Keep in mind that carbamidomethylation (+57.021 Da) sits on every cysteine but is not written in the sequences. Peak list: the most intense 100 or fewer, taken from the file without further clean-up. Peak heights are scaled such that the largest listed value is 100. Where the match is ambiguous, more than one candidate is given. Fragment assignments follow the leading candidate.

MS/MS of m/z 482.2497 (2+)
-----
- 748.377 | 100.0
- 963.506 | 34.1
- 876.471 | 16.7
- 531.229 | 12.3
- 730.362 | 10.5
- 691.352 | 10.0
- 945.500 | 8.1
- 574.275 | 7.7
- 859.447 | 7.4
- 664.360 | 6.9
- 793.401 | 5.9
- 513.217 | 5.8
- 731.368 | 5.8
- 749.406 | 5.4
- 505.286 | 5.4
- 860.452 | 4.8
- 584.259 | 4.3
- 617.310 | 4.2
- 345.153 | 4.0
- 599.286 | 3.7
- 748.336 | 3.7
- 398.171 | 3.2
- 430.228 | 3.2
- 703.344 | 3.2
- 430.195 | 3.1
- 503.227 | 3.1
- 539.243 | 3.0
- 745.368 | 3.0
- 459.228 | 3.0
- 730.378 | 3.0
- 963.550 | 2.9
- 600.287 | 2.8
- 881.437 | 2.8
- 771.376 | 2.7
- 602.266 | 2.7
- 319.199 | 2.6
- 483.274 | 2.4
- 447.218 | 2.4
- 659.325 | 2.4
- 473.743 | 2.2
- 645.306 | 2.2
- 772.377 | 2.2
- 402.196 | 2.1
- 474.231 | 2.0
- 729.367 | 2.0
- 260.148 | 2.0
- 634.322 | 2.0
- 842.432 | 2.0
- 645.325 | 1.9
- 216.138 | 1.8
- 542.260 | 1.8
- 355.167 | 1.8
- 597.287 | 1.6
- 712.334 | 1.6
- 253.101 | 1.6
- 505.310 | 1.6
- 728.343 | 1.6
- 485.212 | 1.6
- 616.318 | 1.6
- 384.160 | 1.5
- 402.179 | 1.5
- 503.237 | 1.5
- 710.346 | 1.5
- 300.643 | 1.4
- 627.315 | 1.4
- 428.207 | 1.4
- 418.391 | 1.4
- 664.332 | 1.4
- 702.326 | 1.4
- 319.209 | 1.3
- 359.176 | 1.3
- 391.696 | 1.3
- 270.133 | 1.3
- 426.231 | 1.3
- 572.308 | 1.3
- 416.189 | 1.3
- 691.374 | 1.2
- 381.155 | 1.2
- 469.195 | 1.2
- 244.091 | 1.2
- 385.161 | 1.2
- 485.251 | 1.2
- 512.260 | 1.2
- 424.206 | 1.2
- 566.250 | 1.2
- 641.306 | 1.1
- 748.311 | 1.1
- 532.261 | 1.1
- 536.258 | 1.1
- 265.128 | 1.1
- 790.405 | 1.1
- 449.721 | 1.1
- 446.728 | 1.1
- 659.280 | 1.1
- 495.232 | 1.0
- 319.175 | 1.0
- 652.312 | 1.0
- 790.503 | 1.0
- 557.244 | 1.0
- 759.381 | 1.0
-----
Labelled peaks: 319.199 = y3 | 505.286 = y4 | 634.322 = y5 | 691.352 = y6 | 748.377 = y7 | 876.471 = y8 | 216.138 = b2 | 459.228 = b5 | 645.306 = b6 | 616.318 = y5-H2O | 617.310 = y5-NH3 | 730.362 = y7-H2O | 859.447 = y8-NH3 | 430.228 = y8-NH3^2+ | 728.343 = b7-H2O | 473.743 = prec-NH3^2+ | 963.506 = prec | 359.176 = internal WTA | 731.368 = y7-H2O isotope | 860.452 = y8-NH3 isotope
Proposed peptide: SKGGEWTAK
Conf.: 99%
Next best: none close
Monoisotopic mass: 962.4821 Da
Matched intensity: 54%
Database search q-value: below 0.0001
Neutral mass: 962.485 Da

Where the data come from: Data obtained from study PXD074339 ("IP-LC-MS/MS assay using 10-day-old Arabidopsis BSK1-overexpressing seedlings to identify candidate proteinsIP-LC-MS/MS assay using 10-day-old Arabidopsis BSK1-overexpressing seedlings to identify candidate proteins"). Sample organism: Arabidopsis thaliana. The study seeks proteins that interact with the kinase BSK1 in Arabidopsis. The sample: material: seedlings; time: 10 days; extract: anti-GFP immunoprecipitation. Digestion was done with trypsin. Note that the data were acquired on timsTOF Pro with CID fragmentation.